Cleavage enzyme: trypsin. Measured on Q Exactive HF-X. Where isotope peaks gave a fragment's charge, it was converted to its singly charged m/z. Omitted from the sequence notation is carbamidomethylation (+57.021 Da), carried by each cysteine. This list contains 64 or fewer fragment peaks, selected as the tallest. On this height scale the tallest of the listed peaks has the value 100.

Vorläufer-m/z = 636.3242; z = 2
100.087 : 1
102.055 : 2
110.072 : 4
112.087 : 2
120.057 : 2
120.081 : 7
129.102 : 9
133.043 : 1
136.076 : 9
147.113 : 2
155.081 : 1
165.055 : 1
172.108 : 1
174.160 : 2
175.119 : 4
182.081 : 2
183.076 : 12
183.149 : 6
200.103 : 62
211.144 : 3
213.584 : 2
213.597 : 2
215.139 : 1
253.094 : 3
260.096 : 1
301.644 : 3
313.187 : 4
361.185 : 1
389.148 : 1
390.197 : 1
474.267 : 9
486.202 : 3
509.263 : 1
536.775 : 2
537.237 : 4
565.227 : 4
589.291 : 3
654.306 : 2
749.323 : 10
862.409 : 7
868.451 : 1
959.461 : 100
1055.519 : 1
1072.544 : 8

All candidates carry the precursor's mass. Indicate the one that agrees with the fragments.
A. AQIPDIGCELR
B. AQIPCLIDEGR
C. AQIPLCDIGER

C. b and y ions that find a matching peak: 7 for A, 9 for B and 11 for C.

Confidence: near certain, 99%
Peak labels:
| m/z | ion |
|---|---|
| 102.06 | imm. E |
| 112.09 | imm. R-NH3 |
| 133.04 | imm. C(cam) |
| 172.11 | a2 |
| 175.12 | y1 |
| 183.08 | b2-NH3 |
| 183.15 | int(IP-CO) |
| 200.10 | b2 |
| 211.14 | int(IP) |
| 313.19 | b3 |
| 361.19 | y3 |
| 389.15 | int(LCD) |
| 474.27 | y4 |
| 486.20 | int(PLCD) |
| 536.78 | y9(2+) |
| 589.29 | y5 |
| 749.32 | y6 |
| 862.41 | y7 |
| 959.46 | y8 |
| 1055.52 | y9-NH3 |
| 1072.54 | y9 |